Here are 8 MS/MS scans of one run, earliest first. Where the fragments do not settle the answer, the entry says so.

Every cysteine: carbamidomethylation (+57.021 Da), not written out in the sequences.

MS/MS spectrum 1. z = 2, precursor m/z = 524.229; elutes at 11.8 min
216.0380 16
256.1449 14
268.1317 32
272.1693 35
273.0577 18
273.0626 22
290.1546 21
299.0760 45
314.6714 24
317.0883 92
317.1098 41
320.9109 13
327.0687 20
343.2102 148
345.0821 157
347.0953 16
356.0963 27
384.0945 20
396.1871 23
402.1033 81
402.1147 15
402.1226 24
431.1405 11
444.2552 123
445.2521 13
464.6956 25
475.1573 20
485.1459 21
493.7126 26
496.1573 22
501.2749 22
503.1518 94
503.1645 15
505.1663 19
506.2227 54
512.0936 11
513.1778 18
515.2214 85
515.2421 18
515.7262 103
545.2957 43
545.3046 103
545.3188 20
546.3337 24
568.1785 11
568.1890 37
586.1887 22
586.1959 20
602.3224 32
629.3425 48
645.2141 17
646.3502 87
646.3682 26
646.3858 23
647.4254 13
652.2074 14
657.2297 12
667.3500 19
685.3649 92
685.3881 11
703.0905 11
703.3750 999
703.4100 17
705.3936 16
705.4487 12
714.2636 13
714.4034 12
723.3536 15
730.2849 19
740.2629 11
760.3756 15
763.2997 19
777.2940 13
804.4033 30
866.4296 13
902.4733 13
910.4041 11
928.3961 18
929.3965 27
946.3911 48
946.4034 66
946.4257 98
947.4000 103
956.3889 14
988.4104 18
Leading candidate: TY(+79.97)GTTTAPR
Posterior probability: 99%
Other candidates: none
Calculated monoisotopic mass: 1046.4434 Da
Backbone bonds with an ion: 7 of 8
From protein: 182 kDa tankyrase-1-binding protein (TNKS1BP1, Q9C0C2)
Ion assignments: 272.17 (y2) | 314.67 (y6-H2O 2+) | 317.09 (a2) | 327.07 (b2-H2O) | 343.21 (y3) | 345.08 (b2) | 384.09 (b3-H2O) | 402.10 (b3) | 444.26 (y4) | 464.70 (y8-H2O 2+) | 475.16 (a4) | 485.15 (b4-H2O) | 503.15 (b4) | 515.22 (precursor-H2O 2+) | 515.73 (precursor-H2O 2+ 13C) | 545.30 (y5) | 586.19 (b5-H2O) | 646.35 (y6) | 685.36 (y7-H2O) | 703.38 (y7) | 928.40 (y8-H2O) | 946.40 (y8)

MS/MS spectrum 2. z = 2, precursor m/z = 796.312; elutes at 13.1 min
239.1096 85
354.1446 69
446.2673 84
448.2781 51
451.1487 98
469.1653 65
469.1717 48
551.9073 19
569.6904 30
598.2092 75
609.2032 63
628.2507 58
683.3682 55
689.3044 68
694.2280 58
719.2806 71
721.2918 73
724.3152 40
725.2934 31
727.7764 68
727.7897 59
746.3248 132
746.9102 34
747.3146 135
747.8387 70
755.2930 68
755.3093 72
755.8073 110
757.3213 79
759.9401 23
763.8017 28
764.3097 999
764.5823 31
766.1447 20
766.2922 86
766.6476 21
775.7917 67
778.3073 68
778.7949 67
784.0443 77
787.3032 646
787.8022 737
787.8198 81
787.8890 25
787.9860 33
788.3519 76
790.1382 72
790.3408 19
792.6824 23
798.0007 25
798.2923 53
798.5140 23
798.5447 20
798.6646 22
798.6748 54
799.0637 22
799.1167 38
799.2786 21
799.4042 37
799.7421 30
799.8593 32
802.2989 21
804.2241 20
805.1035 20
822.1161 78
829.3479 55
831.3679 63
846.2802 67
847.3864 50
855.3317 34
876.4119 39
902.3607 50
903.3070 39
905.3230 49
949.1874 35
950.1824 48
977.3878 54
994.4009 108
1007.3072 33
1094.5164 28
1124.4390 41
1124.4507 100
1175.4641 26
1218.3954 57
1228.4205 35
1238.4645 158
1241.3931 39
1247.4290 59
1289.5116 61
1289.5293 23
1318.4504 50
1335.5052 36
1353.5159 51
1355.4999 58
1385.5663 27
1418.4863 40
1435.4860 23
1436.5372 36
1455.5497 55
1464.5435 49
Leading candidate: HTDDEM(+15.99)TGY(+79.97)VATR
Posterior probability: 99%
Other candidates: none
Calculated monoisotopic mass: 1590.6022 Da
Backbone bonds with an ion: 9 of 12
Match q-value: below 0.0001
From protein: Mitogen-activated protein kinase 14 (MAPK14, Q16539)
Ion assignments: 239.11 (b2) | 354.14 (b3) | 446.27 (y4) | 451.15 (b4-H2O) | 469.17 (b4) | 598.21 (b5) | 689.30 (y5) | 727.78 (y12 2+) | 746.32 (y6) | 747.31 (precursor-H3PO4 2+) | 764.31 (precursor-CH4SO 2+) | 787.30 (precursor-H2O 2+) | 787.80 (precursor-NH3 2+) | 829.35 (y7-H2O) | 846.28 (b7) | 847.39 (y7) | 903.31 (b8) | 977.39 (y8-NH3) | 994.40 (y8) | 1238.46 (y10) | 1335.51 (y11-H2O) | 1353.52 (y11) | 1436.54 (y12-H2O)

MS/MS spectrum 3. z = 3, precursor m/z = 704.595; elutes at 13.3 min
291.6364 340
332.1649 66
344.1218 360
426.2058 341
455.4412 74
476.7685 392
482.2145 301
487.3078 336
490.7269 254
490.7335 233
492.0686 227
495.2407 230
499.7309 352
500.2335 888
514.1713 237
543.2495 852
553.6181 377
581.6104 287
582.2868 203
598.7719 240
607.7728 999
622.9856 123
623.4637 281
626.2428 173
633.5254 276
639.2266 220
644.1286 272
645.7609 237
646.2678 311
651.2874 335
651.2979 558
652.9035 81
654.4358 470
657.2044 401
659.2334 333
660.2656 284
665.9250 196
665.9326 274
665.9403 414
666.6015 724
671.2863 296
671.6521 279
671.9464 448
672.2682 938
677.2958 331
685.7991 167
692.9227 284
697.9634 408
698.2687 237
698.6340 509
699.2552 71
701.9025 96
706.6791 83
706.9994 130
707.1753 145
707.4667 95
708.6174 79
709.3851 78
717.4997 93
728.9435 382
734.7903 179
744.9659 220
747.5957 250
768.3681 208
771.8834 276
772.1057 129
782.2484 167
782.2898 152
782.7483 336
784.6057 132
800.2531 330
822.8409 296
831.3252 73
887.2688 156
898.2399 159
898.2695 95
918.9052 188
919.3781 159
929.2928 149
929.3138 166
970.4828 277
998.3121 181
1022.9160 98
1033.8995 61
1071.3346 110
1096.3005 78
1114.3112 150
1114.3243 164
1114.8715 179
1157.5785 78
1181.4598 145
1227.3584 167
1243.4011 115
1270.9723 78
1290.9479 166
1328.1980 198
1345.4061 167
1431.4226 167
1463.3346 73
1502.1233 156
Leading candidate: RGGHSSVSTESESS(+79.97)SFHS(+79.97)S
Posterior probability: 45%
Other candidates: RGGHSSVSTESESS(+79.97)S(+79.97)FHSS (confidence 35%); RGGHSSVSTESESSS(+79.97)FHS(+79.97)S (confidence 10%)
The fragments leave the site open.
From protein: C-X-C chemokine receptor type 4 (CXCR4, P61073)
Ion assignments, taking the likeliest candidate: 291.64 (b6 2+) | 332.16 (b7-H2O 2+) | 426.21 (b9-H2O 2+) | 490.73 (b10-H2O 2+) | 495.24 (b5) | 499.73 (b10 2+) | 543.25 (b11 2+) | 598.77 (b12-H2O 2+) | 607.77 (b12 2+) | 651.29 (b13 2+) | 671.95 (precursor-H3PO4 3+) | 685.80 (b14-H3PO4 2+) | 734.79 (b14 2+) | 768.37 (b8) | 800.25 (y7-H3PO4) | 898.24 (y7) | 929.31 (y8-H3PO4) | 1096.30 (y9-H2O) | 1114.31 (y9) | 1431.42 (y12)

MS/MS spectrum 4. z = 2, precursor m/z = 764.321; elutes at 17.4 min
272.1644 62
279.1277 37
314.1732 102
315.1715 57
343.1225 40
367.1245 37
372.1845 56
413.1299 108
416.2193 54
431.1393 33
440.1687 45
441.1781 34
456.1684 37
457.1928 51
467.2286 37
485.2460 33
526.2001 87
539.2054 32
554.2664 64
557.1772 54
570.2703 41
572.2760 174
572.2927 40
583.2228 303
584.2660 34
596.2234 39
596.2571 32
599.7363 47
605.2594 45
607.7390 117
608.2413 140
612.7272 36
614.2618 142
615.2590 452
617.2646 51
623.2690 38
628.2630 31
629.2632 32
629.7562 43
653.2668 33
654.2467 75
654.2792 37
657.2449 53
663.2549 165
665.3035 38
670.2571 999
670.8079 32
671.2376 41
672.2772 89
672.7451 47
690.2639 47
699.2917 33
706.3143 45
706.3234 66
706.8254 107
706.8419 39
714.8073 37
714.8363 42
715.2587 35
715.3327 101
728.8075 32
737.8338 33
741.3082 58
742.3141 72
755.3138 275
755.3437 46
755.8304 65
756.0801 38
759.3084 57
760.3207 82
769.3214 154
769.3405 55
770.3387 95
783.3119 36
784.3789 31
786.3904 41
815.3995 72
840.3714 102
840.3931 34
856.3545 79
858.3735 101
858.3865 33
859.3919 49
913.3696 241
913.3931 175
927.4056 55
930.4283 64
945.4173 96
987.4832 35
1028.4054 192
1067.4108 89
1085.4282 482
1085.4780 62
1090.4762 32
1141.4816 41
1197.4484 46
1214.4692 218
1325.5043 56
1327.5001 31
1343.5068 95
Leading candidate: ALEEGDGSVSGSS(+79.97)PR
Posterior probability: 75%
Other candidates: ALEEGDGSVSGS(+79.97)SPR (confidence 25%)
The fragments leave the site open.
From protein: Formin-binding protein 4 (FNBP4, Q8N3X1)
Ion assignments, taking the likeliest candidate: 314.17 (b3) | 431.14 (internal EEGD) | 457.19 (y9 2+) | 485.25 (y5-H3PO4) | 526.20 (y4) | 572.28 (y6-H3PO4) | 583.22 (y5) | 607.74 (y12 2+) | 608.24 (y12 2+ 13C) | 615.26 (b6) | 623.27 (y13-H3PO4 2+) | 654.28 (b7-H2O) | 663.25 (y13-H2O 2+) | 670.26 (y6) | 672.28 (b7) | 715.33 (precursor-H3PO4 2+) | 728.81 (y14 2+) | 741.31 (b8-H2O) | 755.31 (precursor-H2O 2+) | 759.31 (b8) | 769.32 (y7) | 815.40 (y9-H3PO4) | 840.37 (b9-H2O) | 856.35 (y8) | 858.39 (b9) | 913.37 (y9) | 927.41 (b10-H2O) | 930.43 (y10-H3PO4) | 945.42 (b10) | 1028.41 (y10) | 1067.41 (y11-H2O) | 1085.43 (y11) | 1197.45 (y12-NH3) | 1214.47 (y12) | 1325.50 (y13-H2O) | 1343.51 (y13)

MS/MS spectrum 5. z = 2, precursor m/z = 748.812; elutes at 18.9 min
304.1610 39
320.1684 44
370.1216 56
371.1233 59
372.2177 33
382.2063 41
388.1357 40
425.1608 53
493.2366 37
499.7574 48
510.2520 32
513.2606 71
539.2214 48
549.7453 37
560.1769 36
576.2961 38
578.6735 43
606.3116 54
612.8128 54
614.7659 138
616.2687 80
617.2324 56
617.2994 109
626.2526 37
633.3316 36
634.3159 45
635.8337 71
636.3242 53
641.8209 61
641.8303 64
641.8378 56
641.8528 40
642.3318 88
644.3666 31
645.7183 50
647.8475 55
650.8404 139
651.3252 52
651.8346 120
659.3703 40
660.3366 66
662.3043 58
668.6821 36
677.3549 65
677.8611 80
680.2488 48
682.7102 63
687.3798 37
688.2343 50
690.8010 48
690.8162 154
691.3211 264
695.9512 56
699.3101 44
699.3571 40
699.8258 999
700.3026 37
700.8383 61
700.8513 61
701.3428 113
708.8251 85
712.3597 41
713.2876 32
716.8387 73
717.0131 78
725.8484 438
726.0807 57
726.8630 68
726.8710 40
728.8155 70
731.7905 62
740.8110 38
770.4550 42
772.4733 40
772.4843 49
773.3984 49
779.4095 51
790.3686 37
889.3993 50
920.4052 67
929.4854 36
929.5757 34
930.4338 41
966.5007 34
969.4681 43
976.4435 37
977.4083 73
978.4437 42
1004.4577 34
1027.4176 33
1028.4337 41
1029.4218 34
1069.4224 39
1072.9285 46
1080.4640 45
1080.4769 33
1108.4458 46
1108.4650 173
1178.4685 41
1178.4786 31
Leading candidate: RYPSS(+79.97)ISSS(+79.97)PQK
Posterior probability: 35%
Other candidates: RYPS(+79.97)SISSS(+79.97)PQK (confidence 30%); RYPSSIS(+79.97)SS(+79.97)PQK (confidence 15%)
The fragments leave the site open.
Ion assignments, taking the likeliest candidate: 320.17 (b2) | 372.22 (y3) | 539.22 (y4) | 626.25 (y5) | 699.83 (precursor-H3PO4 2+) | 713.29 (y6) | 773.40 (b7-H3PO4) | 1027.42 (b9-H3PO4)

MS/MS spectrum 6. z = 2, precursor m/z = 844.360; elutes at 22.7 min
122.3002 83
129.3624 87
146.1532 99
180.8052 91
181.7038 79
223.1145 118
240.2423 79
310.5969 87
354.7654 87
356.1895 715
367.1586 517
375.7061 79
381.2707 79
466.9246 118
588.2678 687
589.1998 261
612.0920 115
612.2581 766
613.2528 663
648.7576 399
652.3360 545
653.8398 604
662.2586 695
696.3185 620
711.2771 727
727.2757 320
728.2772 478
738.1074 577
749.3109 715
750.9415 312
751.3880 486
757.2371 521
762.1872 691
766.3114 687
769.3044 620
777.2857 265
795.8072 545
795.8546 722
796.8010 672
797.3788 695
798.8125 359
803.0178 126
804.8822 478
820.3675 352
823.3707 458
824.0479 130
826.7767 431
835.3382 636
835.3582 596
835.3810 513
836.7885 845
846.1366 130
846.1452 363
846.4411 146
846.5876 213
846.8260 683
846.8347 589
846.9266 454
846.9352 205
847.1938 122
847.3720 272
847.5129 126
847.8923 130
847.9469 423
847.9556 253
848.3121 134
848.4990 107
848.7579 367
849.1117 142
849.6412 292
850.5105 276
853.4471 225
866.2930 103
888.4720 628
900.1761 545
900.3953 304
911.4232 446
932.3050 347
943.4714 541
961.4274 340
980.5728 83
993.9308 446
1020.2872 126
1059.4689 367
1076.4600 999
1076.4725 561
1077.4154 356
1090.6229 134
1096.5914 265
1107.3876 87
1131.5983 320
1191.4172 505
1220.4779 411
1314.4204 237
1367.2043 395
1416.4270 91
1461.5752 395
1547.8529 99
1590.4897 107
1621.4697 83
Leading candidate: ARPATDSFDDY(+79.97)PPR
Posterior probability: 60%
Other candidates: none
Ion assignments: 612.26 (y4) | 727.28 (y5) | 835.36 (precursor-H2O 2+) | 961.43 (b9) | 1076.46 (b10) | 1191.42 (y9)

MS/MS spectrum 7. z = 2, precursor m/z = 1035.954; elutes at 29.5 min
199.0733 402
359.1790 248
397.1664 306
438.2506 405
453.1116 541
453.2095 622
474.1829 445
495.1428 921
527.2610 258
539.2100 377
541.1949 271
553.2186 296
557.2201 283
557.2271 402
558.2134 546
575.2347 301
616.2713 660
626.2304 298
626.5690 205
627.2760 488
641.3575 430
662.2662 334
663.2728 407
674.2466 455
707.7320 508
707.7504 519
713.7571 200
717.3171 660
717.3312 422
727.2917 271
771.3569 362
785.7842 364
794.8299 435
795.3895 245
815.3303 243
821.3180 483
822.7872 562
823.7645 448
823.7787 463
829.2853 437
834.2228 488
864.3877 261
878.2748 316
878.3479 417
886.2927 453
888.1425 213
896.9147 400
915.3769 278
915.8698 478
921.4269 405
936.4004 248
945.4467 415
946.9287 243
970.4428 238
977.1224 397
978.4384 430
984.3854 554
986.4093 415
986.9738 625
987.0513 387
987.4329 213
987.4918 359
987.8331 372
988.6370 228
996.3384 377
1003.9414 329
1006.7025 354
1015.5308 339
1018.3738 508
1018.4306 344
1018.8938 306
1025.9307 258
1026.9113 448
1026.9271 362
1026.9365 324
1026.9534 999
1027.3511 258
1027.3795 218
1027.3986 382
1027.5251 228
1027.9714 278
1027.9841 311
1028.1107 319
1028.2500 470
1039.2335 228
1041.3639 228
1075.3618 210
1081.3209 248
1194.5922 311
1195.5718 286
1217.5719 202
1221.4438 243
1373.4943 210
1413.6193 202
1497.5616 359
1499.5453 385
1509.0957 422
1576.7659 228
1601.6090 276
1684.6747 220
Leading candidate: T(+79.97)PTDPGLDSALEPSGDPHGK
Posterior probability: 90%
Other candidates: none
Calculated monoisotopic mass: 2069.8943 Da
Backbone bonds with an ion: 5 of 19
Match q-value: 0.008
From protein: Calmodulin-regulated spectrin-associated protein 1 (CAMSAP1, Q5T5Y3)
Ion assignments: 397.17 (b4-H3PO4) | 438.25 (y4) | 495.14 (b4) | 896.91 (y18 2+) | 945.45 (y19 2+) | 986.97 (precursor-H3PO4 2+) | 1026.95 (precursor-H2O 2+) | 1194.59 (y12) | 1576.77 (y16)

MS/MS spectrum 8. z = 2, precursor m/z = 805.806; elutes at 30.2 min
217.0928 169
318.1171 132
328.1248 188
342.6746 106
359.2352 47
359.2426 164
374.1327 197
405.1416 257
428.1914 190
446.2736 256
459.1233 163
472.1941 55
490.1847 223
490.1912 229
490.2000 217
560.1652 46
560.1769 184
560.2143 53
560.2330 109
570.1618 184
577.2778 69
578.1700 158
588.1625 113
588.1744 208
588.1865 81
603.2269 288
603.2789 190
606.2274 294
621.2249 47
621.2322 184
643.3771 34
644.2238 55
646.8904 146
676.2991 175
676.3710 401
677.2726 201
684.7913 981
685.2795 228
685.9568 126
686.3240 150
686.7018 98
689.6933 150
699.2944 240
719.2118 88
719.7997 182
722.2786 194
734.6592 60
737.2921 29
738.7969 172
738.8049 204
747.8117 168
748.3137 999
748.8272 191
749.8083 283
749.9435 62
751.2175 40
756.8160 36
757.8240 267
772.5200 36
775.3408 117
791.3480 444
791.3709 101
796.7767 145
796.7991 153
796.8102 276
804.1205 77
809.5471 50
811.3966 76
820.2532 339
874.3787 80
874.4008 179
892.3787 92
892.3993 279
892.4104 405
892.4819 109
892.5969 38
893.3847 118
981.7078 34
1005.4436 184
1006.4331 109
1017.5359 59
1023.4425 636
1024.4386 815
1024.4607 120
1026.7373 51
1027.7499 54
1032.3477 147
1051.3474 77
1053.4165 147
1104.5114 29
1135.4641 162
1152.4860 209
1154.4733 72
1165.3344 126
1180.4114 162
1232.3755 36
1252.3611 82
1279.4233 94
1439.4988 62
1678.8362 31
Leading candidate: GSS(+79.97)FEMTDDDSAIR
Posterior probability: 90%
Other candidates: GS(+79.97)SFEMTDDDSAIR (confidence 5%)
The fragments leave the site open.
Calculated monoisotopic mass: 1609.5967 Da
Backbone bonds with an ion: 6 of 13
From protein: ATP-dependent RNA helicase DHX30 (DHX30, Q7L2E3)
Ion assignments, taking the likeliest candidate: 359.24 (y3) | 446.27 (y4) | 459.12 (b4) | 490.19 (b5-H3PO4) | 560.18 (a5) | 570.16 (b5-H2O) | 588.17 (b5) | 621.23 (b6-H3PO4) | 684.79 (y12-H3PO4 2+) | 719.21 (b6) | 722.28 (b7-H3PO4) | 756.82 (precursor-H3PO4 2+) | 791.35 (y7) | 796.80 (precursor-H2O 2+) | 820.25 (b7) | 874.40 (y8-H2O) | 892.40 (y8) | 1005.44 (y9-H2O) | 1006.43 (y9-NH3) | 1023.44 (y9) | 1024.44 (y9 13C) | 1135.46 (y10-NH3) | 1152.49 (y10) | 1165.33 (b10) | 1252.36 (b11)

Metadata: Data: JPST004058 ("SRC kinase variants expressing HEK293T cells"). In terms of species, the sample is from Homo sapiens. The sample: strain: HEK293T; material: cell lysate; extract: TiO2 phosphopeptide enrichment. The protease used was trypsin.